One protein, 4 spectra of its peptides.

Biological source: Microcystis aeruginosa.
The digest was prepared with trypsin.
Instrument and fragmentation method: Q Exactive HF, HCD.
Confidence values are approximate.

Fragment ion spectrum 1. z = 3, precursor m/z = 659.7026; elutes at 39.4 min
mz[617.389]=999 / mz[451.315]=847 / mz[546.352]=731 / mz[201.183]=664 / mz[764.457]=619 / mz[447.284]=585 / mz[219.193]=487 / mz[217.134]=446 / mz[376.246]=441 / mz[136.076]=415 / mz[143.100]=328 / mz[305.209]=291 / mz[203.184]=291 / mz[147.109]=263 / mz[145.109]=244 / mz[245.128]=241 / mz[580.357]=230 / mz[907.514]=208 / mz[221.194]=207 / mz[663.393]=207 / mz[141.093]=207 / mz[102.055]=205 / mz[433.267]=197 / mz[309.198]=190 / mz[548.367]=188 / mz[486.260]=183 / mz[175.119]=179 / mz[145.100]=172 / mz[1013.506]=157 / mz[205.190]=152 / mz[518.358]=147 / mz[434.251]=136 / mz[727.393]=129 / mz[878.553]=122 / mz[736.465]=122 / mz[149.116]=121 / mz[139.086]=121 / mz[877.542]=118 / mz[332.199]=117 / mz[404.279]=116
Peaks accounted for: 451.315 y1+ | 580.357 y2+ | 727.393 y3+ | 486.260 y5++ | 376.246 b1+ | 447.284 b2+ | 546.352 b3+ | 617.389 b4+ | 764.457 b5+ | 877.542 b6+ | 663.393 y3-CH4SO+ | 907.514 y5-CH4SO+ | 518.358 a3+ | 736.465 a5+ | 217.134 PF-CO internal | 245.128 PF internal | 102.055 Imm-E | 305.209 tag ion | 878.553 b6+ M+1
Suggested sequence: [iTRAQ8plex]-AAVAFLEPFM[Oxidation]EK[iTRAQ8plex] (confidence 99%)

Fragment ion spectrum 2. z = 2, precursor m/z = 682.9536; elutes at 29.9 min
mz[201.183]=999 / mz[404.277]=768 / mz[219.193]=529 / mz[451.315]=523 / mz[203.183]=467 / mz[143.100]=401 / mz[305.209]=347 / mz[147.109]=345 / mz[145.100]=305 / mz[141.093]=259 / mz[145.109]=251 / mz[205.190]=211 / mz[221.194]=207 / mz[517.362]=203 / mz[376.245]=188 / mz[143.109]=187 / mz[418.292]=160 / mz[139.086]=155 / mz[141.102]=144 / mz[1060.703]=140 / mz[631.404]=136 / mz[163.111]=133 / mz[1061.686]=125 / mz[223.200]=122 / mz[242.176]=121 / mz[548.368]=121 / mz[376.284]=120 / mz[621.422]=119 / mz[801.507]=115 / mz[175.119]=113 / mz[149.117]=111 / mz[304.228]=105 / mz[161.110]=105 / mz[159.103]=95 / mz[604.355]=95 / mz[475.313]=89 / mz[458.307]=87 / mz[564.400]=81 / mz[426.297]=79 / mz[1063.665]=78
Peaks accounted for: 451.315 y1+ | 564.400 y2+ | 621.422 y3+ | 404.277 b1+ | 517.362 b2+ | 631.404 b3+ | 801.507 b5+ | 376.284 a1+ | 305.209 tag ion
Suggested sequence: [iTRAQ8plex]-VINLGIK[iTRAQ8plex] (confidence 99%)

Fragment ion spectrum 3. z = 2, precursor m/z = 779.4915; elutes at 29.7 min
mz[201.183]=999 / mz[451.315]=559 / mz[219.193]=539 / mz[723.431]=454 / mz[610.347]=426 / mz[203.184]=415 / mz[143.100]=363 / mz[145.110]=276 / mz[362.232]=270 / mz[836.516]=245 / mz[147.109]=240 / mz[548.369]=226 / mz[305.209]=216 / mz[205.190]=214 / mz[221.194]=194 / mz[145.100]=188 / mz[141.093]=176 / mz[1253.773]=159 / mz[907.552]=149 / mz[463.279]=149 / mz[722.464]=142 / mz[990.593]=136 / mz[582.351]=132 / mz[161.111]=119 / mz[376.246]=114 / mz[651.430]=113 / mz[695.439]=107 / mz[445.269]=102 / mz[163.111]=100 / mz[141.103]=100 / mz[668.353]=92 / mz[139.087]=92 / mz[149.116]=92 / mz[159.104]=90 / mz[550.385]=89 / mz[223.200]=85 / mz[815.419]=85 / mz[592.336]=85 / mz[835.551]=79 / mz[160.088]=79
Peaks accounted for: 451.315 y1+ | 550.385 y2+ | 651.430 y3+ | 722.464 y4+ | 835.551 y5+ | 362.232 b1+ | 463.279 b2+ | 610.347 b3+ | 723.431 b4+ | 836.516 b5+ | 907.552 b6+ | 445.269 b2-H2O+ | 592.336 b3-H2O+ | 990.593 b7-H2O+ | 582.351 a3+ | 695.439 a4+ | 305.209 tag ion
Suggested sequence: [iTRAQ8plex]-GTFIIATVK[iTRAQ8plex] (confidence 99%)

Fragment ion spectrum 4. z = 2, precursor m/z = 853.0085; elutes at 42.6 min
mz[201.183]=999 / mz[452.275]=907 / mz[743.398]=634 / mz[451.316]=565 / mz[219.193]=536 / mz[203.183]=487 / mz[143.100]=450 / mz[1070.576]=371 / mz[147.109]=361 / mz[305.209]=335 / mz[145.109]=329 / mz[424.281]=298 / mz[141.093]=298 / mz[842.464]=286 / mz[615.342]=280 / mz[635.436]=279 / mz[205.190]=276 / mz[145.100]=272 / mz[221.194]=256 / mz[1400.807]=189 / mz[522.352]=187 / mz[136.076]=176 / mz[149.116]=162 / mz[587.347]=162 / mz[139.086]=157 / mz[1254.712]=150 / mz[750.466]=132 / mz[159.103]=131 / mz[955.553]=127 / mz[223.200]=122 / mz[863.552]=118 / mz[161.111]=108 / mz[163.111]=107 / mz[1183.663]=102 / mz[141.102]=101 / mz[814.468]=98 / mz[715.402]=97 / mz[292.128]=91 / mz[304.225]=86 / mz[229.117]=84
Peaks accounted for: 451.316 y1+ | 522.352 y2+ | 635.436 y3+ | 750.466 y4+ | 863.552 y5+ | 452.275 b1+ | 615.342 b2+ | 743.398 b3+ | 842.464 b4+ | 955.553 b5+ | 1070.576 b6+ | 1183.663 b7+ | 1254.712 b8+ | 424.281 a1+ | 587.347 a2+ | 715.402 a3+ | 814.468 a4+ | 229.117 LD internal | 292.128 YQ internal | 136.076 Imm-Y | 305.209 tag ion
Suggested sequence: [iTRAQ8plex]-FYQVLDLAK[iTRAQ8plex] (confidence 99%)

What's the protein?
Methionine synthase (metH, B0JFV5).

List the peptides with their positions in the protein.
FYQVLDLAK (447-455), AAVAFLEPFMEK (705-716), GTFIIATVK (725-733), VINLGIK (755-761).

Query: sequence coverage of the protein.
Coverage 3% (37/1187 residues).